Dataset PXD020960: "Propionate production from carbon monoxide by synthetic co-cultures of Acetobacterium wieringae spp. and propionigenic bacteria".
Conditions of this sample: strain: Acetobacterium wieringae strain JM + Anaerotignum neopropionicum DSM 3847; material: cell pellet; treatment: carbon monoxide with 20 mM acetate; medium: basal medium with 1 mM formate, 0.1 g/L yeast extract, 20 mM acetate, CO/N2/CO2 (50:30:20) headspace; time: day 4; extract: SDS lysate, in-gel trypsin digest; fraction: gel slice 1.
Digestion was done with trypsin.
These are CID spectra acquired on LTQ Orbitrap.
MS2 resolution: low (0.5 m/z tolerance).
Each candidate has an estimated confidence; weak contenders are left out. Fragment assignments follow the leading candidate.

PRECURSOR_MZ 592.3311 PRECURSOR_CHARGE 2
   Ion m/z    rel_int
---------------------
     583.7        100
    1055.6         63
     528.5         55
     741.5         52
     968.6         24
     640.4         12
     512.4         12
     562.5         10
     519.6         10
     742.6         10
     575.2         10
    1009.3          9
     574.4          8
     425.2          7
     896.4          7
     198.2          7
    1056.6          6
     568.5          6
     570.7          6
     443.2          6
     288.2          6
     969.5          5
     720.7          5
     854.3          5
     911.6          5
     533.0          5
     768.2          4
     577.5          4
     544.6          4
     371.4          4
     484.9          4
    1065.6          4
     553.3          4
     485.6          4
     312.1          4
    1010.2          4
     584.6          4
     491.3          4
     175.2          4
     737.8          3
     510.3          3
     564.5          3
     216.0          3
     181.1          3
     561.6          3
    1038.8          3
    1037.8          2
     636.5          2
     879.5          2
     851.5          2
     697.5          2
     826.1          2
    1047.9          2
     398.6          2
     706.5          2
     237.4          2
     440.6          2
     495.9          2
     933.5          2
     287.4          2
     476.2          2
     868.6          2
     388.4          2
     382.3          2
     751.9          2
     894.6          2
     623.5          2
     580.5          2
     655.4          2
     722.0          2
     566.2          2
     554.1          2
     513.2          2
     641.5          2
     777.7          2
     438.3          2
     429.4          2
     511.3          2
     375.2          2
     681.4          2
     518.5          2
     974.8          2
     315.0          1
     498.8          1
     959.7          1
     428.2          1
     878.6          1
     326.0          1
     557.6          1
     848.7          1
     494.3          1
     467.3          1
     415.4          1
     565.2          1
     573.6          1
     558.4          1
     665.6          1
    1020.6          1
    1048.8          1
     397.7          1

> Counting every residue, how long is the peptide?
A total of 11 residues.

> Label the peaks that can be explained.
175.2 -> y1, 288.2 -> y2, 512.4 -> y4, 640.4 -> y5, 741.5 -> y6, 911.6 -> y8, 968.6 -> y9, 1055.6 -> y10, 528.5 -> y10²⁺, 216.0 -> b2, 443.2 -> b5, 896.4 -> b9, 1009.3 -> b10, 519.6 -> y10-H2O²⁺, 198.2 -> b2-H2O, 312.1 -> b4-H2O, 879.5 -> b9-NH3, 583.7 -> prec-H2O²⁺, 641.5 -> y5+i, 742.6 -> y6+i, 969.5 -> y9+i, 1010.2 -> b10+i, 1056.6 -> y10+i

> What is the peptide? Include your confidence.
KSGGITQSHLR (probable, 90%); or KSGGLTQSHLR (unlikely, 10%)